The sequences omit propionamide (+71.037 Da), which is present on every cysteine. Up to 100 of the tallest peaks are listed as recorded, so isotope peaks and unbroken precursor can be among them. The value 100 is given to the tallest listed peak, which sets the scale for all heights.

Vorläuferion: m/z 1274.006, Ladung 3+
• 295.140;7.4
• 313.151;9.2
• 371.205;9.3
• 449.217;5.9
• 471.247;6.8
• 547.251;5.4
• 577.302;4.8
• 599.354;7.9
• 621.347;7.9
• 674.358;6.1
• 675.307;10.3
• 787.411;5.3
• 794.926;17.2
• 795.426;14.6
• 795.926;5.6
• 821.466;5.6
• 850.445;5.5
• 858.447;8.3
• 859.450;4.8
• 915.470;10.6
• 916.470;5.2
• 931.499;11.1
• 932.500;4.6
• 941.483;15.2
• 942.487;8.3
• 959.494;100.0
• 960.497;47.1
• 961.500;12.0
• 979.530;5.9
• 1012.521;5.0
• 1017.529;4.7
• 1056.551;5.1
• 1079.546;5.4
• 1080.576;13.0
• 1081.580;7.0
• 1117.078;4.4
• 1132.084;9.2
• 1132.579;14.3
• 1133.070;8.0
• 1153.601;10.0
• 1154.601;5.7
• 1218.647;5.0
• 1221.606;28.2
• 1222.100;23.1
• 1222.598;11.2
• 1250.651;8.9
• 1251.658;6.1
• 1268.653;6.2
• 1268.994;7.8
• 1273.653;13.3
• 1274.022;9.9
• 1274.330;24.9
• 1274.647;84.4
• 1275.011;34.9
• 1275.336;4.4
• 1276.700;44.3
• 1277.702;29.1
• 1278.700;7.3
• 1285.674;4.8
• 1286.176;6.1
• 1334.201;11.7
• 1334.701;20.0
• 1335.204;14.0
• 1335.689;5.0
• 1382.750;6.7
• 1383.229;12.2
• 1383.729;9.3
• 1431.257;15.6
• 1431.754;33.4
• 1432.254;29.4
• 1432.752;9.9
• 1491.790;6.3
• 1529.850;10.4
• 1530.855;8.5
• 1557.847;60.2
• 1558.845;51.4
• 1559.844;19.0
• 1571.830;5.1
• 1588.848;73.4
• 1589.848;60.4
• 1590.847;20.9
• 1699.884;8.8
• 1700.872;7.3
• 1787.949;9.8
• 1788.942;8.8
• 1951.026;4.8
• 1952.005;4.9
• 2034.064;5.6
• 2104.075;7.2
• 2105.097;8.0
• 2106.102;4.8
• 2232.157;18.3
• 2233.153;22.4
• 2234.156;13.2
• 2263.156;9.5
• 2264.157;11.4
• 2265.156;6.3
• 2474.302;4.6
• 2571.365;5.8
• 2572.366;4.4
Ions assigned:
- internal-PSQ-18, 295.140
- internal-PSQ, 313.151
- y3, 371.205
- b3, 449.217
- b8-18^2, 471.247
- internal-PSQYA, 547.251
- b10^2, 577.302
- internal-PPPPPL, 599.354
- y5, 621.347
- b12^2, 674.358
- internal-PSQYAQ, 675.307
- b6, 787.411
- y15^2, 794.926
- y15^2 isotope, 795.426
- y15^2 2nd isotope, 795.926
- y7, 821.466
- y16-17^2, 850.445
- b7, 858.447
- b7 isotope, 859.450
- a8, 931.499
- a8 isotope, 932.500
- b8-18, 941.483
- b8-18 isotope, 942.487
- b8, 959.494
- b8 isotope, 960.497
- b8 2nd isotope, 961.500
- y9, 979.530
- b9, 1056.551
- y10, 1080.576
- y10 isotope, 1081.580
- y21^2, 1132.084
- y21^2 isotope, 1132.579
- b10, 1153.601
- b10 isotope, 1154.601
- b11, 1250.651
- b11 isotope, 1251.658
- y12, 1276.700
- y12 isotope, 1277.702
- y12 2nd isotope, 1278.700
- y24^2, 1285.674
- y24^2 isotope, 1286.176
- y25^2, 1334.201
- y25^2 isotope, 1334.701
- y25^2 2nd isotope, 1335.204
- y27^2, 1431.257
- y27^2 isotope, 1431.754
- y27^2 2nd isotope, 1432.254
- y27^2 3rd isotope, 1432.752
- y14, 1491.790
- a14, 1529.850
- a14 isotope, 1530.855
- b14, 1557.847
- b14 isotope, 1558.845
- b14 2nd isotope, 1559.844
- y15-17, 1571.830
- y15, 1588.848
- y15 isotope, 1589.848
- y15 2nd isotope, 1590.847
- y16-17, 1699.884
- y17, 1787.949
- y17 isotope, 1788.942
- y18, 1951.026
- b19, 2104.075
- b20, 2232.157
- b20 isotope, 2233.153
- b20 2nd isotope, 2234.156
- y21, 2263.156
- y21 isotope, 2264.157
- y21 2nd isotope, 2265.156
Ranking:
- RYEPIQATPPPPPLPSQYAQPSQPVTSASLHIHSK	0.99
Formula: C173H267N47O51; Matched intensity: 74%; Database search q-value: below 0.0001; Protein: Tight junction protein 1 (TJP1, Q07157); Position in protein: 1418-1452; Species: Homo sapiens

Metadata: Species: Homo sapiens. Proteins were subjected to digestion with trypsin. Instrument used: Q Exactive HF. Fragmentation used: HCD.